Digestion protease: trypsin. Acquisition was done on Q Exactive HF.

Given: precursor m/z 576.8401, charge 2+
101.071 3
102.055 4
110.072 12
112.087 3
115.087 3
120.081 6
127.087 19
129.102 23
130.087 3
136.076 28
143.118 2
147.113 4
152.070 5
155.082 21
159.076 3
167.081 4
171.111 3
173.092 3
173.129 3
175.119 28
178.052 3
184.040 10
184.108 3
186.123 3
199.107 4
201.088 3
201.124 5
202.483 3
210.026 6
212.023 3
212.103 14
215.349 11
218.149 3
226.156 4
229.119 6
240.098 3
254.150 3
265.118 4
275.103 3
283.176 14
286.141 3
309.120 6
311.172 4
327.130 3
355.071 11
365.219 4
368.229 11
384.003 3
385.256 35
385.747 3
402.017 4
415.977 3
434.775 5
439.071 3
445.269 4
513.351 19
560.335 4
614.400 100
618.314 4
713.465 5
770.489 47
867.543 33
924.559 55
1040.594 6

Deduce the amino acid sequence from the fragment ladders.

Precursor: m/z 576.8401; charge: 2+; neutral mass: 1151.666 Da.

y series, read from the C-terminus, beginning at water plus a proton (19.018):
y1 175.119: +156.101 = R
y3 385.256: +210.137 = a gap, perhaps L/I + P
y4 513.351: +128.095 = K
y5 614.400: +101.049 = T
y6 713.465: +99.065 = V
y7 770.489: +57.024 = G
y8 867.543: +97.054 = P
y9 924.559: +57.016 = G
Whole peptide (MH+) minus the last y ion: 228.11 = a gap, perhaps D + L/I, or E + V

The b series is read from the N-terminus and starts from a proton (1.007):
b2 229.119: +228.112 = a gap, perhaps D + L/I, or E + V, or M + P
b3 286.141: +57.022 = G

The steps fix (228.112 Da)GPGVTK(210.137 Da)R, where a mass stands for residues that they leave open.

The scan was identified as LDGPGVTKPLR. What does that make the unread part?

228.112: LD, 228.111 by calculation
210.137: PL, 210.137 by calculation
Whole peptide: calculated 1151.666 Da, measured 1151.666.

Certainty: 99%
Peak assignments: 175.119 is y1, 385.256 is y3, 513.351 is y4, 614.400 is y5, 713.465 is y6, 770.489 is y7, 385.747 is y7^2+, 867.543 is y8, 924.559 is y9, 229.119 is b2, 286.141 is b3, 368.229 is y3-17, 201.124 is a2, 127.087 is int(GP-28), 155.082 is int(GP), 212.103 is int(GPG), 226.156 is int(KP), 254.150 is int(PGV), 311.172 is int(GPGV), 327.130 is int(DGPG), 112.087 is imm. R-17